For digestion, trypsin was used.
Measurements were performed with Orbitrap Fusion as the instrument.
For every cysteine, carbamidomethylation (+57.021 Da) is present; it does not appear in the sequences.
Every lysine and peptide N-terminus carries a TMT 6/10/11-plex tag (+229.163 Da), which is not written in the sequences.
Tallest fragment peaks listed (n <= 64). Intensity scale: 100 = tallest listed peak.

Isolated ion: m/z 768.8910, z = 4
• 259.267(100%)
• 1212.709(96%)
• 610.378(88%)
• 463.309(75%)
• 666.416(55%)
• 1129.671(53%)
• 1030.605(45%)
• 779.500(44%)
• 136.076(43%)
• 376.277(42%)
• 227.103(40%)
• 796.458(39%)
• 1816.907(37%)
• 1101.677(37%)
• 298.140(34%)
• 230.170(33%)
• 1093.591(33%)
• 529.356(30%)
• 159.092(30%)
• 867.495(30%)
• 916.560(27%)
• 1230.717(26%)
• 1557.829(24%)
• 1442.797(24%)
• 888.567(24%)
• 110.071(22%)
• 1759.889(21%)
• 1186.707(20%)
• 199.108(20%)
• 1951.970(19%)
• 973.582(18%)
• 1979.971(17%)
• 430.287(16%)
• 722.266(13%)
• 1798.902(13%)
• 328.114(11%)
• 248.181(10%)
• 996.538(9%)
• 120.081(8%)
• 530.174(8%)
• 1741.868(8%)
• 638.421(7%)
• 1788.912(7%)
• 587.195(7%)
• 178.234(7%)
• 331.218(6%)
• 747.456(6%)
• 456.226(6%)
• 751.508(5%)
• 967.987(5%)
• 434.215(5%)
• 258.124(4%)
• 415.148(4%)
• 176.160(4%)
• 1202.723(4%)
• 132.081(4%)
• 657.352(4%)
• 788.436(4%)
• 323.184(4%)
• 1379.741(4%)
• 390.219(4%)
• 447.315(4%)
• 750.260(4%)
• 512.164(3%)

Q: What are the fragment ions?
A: H immonium (110.071) | F immonium (120.081) | Y immonium (136.076) | W immonium (159.092) | int(TP) (199.108) | int(PE) (227.103) | intact tag (230.170) | int(AW) (258.124) | int(PEA) (298.140) | int(PDD) (328.114) | b1 (331.218) | y1 (376.277) | y4-NH3^2 (390.219) | int(PDDS) (415.148) | b2 (430.287) | y2 (463.309) | b3 (529.356) | int(PDDSD) (530.174) | int(PDDSDG) (587.195) | y3 (610.378) | a4 (638.421) | b4 (666.416) | a5 (751.508) | b5 (779.500) | y4 (796.458) | y5 (867.495) | a6 (888.567) | b6 (916.560) | b7 (973.582) | y6 (996.538) | b8 (1030.605) | y7 (1093.591) | a9 (1101.677) | b9 (1129.671) | a10 (1202.723) | b10-H2O (1212.709) | b10 (1230.717) | b12 (1442.797) | b13 (1557.829) | b15-H2O (1741.868) | b15 (1759.889) | a16 (1788.912) | b16-H2O (1798.902) | b16 (1816.907) | a17 (1951.970) | b17 (1979.971)

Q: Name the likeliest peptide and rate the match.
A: TVVHLHGGVTPDDSDGYPEAWFSK
Confidence: 99%
Other possibilities: none

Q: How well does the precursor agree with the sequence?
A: Error -1.5 ppm vs. calculated m/z 768.8921.

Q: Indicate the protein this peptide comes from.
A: Laccase (cotA, P07788), residues 102 to 125.

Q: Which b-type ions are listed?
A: b1, b2, b3, b4, b5, b6, b7, b8, b9, b10, b12, b13, b15, b16 and b17.